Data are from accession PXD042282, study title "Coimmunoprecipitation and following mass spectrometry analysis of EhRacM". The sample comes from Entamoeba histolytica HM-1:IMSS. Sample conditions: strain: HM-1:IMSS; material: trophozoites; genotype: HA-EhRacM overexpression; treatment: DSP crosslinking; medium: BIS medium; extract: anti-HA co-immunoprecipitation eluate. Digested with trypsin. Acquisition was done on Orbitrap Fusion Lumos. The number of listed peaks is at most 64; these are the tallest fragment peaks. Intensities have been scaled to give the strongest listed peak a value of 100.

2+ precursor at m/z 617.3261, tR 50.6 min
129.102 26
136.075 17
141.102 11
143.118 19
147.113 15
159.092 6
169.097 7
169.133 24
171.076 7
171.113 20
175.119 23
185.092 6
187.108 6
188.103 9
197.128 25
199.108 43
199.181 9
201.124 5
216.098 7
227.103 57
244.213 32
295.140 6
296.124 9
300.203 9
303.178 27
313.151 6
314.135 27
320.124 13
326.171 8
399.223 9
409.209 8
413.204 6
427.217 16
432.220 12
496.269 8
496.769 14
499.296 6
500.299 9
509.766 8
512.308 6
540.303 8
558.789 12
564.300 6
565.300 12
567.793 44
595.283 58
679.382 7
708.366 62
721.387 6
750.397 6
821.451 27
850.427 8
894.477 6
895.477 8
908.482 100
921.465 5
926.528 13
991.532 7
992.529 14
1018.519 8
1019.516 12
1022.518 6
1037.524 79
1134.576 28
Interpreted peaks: 175.119 [y1 +R] | 303.178 [y2 +Q] | 432.220 [y3 +E] | 595.283 [y4 +Y] | 708.366 [y5 +I] | 821.451 [y6 +L] | 908.482 [y7 +S] | 1037.524 [y8 +E] | 1134.576 [y9 +P] | 567.793 [y9²⁺] | 197.128 [b2 +VP] | 326.171 [b3 +E] | 413.204 [b4 +S] | 1019.516 [y8-H2O] | 558.789 [y9-H2O²⁺] | 169.133 [a2] | 199.108 [int PE-CO] | 201.124 [int SL] | 227.103 [int PE] | 296.124 [int PES-H2O] | 314.135 [int PES] | 427.217 [int PESL] | 540.303 [int PESLI] | 136.075 [Y immonium]
ID: VPESLIYEQR, firm
Mods: none; Molecular formula: C55H88N14O18; Calculated monoisotopic mass: 1232.6401 Da; Error: -2.0 ppm; Matched intensity: 65%; Cleavages seen: 9 of 9; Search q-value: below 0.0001; Protein: Ras GTPase-activating protein, putative (EHI_105250, C4M129); Species: Entamoeba histolytica